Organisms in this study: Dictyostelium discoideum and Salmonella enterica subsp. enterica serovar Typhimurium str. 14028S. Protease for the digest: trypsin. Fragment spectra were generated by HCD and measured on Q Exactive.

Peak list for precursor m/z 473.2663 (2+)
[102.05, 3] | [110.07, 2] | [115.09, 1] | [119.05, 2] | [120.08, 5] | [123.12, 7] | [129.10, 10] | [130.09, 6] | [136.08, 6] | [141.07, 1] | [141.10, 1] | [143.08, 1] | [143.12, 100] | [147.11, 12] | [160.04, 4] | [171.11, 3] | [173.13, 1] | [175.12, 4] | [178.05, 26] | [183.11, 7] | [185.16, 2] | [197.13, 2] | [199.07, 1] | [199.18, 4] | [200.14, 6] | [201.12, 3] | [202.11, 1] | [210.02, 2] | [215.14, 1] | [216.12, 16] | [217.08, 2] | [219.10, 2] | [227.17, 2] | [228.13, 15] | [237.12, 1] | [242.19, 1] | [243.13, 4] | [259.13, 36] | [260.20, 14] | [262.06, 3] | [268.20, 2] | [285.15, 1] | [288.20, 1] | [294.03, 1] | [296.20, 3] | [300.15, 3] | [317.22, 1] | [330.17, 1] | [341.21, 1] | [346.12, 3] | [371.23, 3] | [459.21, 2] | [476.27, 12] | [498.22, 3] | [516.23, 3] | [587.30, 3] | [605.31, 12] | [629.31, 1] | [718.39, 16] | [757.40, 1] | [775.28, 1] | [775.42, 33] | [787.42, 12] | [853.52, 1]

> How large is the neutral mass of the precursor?
944.518 Da, from (m/z − 1.00728) × 2.

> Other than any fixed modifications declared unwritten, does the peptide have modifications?
Yes. Modification list: carbamidomethylation on the N-terminus.

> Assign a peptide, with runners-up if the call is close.
(cam)-LGLESELK (0.85)

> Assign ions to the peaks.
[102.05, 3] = imm E | [110.07, 2] = n/a | [115.09, 1] = n/a | [119.05, 2] = n/a | [120.08, 5] = n/a | [123.12, 7] = n/a | [129.10, 10] = y(1)-H2O | [130.09, 6] = y(1)-NH3 | [136.08, 6] = n/a | [141.07, 1] = n/a | [141.10, 1] = n/a | [143.08, 1] = n/a | [143.12, 100] = a(1) | [147.11, 12] = y(1) | [160.04, 4] = n/a | [171.11, 3] = b(1) | [173.13, 1] = n/a | [175.12, 4] = n/a | [178.05, 26] = n/a | [183.11, 7] = n/a | [185.16, 2] = n/a | [197.13, 2] = n/a | [199.07, 1] = internal-ES-H2O | [199.18, 4] = n/a | [200.14, 6] = a(2) | [201.12, 3] = n/a | [202.11, 1] = n/a | [210.02, 2] = n/a | [215.14, 1] = internal-LE-CO | [216.12, 16] = n/a | [217.08, 2] = internal-ES | [219.10, 2] = n/a | [227.17, 2] = n/a | [228.13, 15] = b(2) | [237.12, 1] = n/a | [242.19, 1] = y(2)-H2O | [243.13, 4] = internal-LE | [259.13, 36] = n/a | [260.20, 14] = y(2) | [262.06, 3] = n/a | [268.20, 2] = n/a | [285.15, 1] = n/a | [288.20, 1] = n/a | [294.03, 1] = n/a | [296.20, 3] = n/a | [300.15, 3] = internal-GLE | [317.22, 1] = n/a | [330.17, 1] = internal-LES | [341.21, 1] = n/a | [346.12, 3] = internal-ESE | [371.23, 3] = y(3)-H2O | [459.21, 2] = internal-LESE | [476.27, 12] = y(4) | [498.22, 3] = n/a | [516.23, 3] = n/a | [587.30, 3] = y(5)-H2O | [605.31, 12] = y(5) | [629.31, 1] = n/a | [718.39, 16] = y(6) | [757.40, 1] = n/a | [775.28, 1] = n/a | [775.42, 33] = y(7) | [787.42, 12] = n/a | [853.52, 1] = n/a

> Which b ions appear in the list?
b1 and b2.

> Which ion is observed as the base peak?
mz=143.12; ion=a(1); description=the first residue (L), charge 1+, minus CO

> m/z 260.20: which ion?
At m/z 260.20: y(2), corresponding to the last 2 residues (LK), charge 1+.